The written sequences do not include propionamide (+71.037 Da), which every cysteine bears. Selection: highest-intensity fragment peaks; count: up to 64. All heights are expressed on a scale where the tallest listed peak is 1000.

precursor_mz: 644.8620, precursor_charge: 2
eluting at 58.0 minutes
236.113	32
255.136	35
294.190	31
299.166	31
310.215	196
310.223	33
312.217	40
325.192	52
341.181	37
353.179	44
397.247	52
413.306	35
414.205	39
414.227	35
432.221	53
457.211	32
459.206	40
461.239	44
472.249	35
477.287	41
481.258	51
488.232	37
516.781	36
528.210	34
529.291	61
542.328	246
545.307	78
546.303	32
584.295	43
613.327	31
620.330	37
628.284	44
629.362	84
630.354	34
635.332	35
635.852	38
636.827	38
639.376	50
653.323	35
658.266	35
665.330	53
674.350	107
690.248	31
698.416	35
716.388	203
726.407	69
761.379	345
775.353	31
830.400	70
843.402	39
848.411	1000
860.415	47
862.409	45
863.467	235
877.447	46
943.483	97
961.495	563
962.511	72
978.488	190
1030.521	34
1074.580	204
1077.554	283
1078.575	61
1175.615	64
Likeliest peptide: LTLLSSELEQR (99%)
Modifications: none | Calculated monoisotopic mass: 1287.7034 Da | Share of listed intensity explained: 49% | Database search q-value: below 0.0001 | From protein: Coiled-coil domain-containing protein 92 (CCDC92, Q53HC0) | Residues: 141-151 | Organism: Homo sapiens | Neutral mass: 1287.709 Da | Order not fixed by the main ion series: L1-T2, E9-R11
Ion assignments:
848.41	y7
961.50	y8
761.38	y6
1074.58	y9
310.22	b3-18
674.35	y5
943.48	y8-18
545.31	y4
830.40	y7-18
726.41	b7-18
432.22	y3
459.21	int. SELE
635.85	parent-18^2+
472.25	y8-18^2+
Another precursor seems to contribute: VIVDFSSPNIAK [z=2] - y5 542.33, y6 629.36, y8 863.47, y9 978.49, y10 1077.55

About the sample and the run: Sampled organism(s): Homo sapiens. Digestion was done with trypsin. Analysis was carried out on timsTOF Pro.